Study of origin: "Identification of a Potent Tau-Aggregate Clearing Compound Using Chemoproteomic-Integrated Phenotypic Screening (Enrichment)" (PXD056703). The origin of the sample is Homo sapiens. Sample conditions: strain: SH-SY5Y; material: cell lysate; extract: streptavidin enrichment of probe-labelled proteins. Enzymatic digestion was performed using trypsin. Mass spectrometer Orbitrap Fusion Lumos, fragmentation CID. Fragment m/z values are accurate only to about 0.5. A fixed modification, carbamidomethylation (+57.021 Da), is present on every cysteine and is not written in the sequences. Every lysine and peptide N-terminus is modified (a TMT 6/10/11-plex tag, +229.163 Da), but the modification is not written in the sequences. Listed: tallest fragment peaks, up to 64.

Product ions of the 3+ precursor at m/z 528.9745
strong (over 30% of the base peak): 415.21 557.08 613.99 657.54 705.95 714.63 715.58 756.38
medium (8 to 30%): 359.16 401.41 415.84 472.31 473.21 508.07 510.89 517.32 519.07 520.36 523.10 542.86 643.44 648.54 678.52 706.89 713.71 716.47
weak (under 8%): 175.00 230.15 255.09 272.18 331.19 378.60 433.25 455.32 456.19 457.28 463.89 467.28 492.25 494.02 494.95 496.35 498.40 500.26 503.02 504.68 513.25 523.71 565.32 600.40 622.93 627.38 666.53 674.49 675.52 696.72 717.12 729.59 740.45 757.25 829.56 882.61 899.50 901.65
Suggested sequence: ELKPGENSPR (secure)
Mods: only the fixed ones
Calculated mass: 1583.9037 Da
Mass error: -1.3 ppm
Bonds covered: 6 of 9
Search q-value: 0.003
Taxon: Homo sapiens
Measured neutral mass: 1583.902 Da
Matched peaks: 557.08: b(6)^2 or y(8)^2; 613.99: y(9)^2 or b(7)^2; 415.21: b(3)^2; 657.54: b(8)^2; 756.38: y(7); 705.95: b(9)^2; 473.21: y(4); 523.10: prec-H2O^3; 648.54: b(8)-H2O^2; 359.16: y(3) or b(1); 472.31: b(2); 492.25: b(5)^2; 255.09: y(2)-NH3; 456.19: y(4)-NH3; 272.18: y(2); 757.25: y(7)+i; 175.00: y(1); 829.56: b(3); 331.19: a(1); 378.60: y(7)^2; 457.28: y(4)-NH3+i